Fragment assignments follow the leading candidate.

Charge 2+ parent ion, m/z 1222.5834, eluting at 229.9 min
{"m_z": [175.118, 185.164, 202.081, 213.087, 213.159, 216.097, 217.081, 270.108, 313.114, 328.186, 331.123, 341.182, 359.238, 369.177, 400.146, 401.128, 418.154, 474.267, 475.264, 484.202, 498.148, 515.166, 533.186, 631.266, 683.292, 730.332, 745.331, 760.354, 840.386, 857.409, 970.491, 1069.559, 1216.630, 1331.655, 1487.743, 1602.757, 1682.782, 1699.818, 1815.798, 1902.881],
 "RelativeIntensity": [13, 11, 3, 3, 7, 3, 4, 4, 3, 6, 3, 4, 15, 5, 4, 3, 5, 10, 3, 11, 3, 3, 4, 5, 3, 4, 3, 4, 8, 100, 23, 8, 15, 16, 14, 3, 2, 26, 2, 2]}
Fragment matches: 175.118 y1 +R; 359.238 y3 +AI; 474.267 y4 +D; 760.354 y7 +GND; 857.409 y8 +P; 970.491 y9 +I; 1069.559 y10 +V; 1216.630 y11 +F; 1331.655 y12 +D; 1487.743 y14 +GV; 1602.757 y15 +D; 1699.818 y16 +P; 213.159 b2 +IV; 328.186 b3 +D; 745.331 b7; 840.386 y8-NH3; 1682.782 y16-NH3; 185.164 a2; 202.081 int NS; 213.087 int DP; 216.097 int TN; 217.081 int DT; 270.108 int PDG; 313.114 int DTN-H2O; 331.123 int DTN; 369.177 int PDGV; 418.154 int DTNS; 484.202 int PDGVD; 631.266 int PDGVDF
Best candidate: IVDTNSDPDGVDFVIPGNDDAIR
Chance of being right: 99%
Other candidates: none
Mods: none
Calculated monoisotopic mass: 2443.1503 Da
Matched intensity: 91%
Bond coverage: 14 of 22

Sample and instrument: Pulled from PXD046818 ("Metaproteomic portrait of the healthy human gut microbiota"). Fecal samples from existing datasets; LC-MS/MS data-dependent label-free acquisition on Orbitrap instruments, no subcellular or offline peptide fractionation; preparation per original studies. Protein digestion was performed with trypsin. Tandem mass spectra were obtained on orbitrap by means of HCD fragmentation.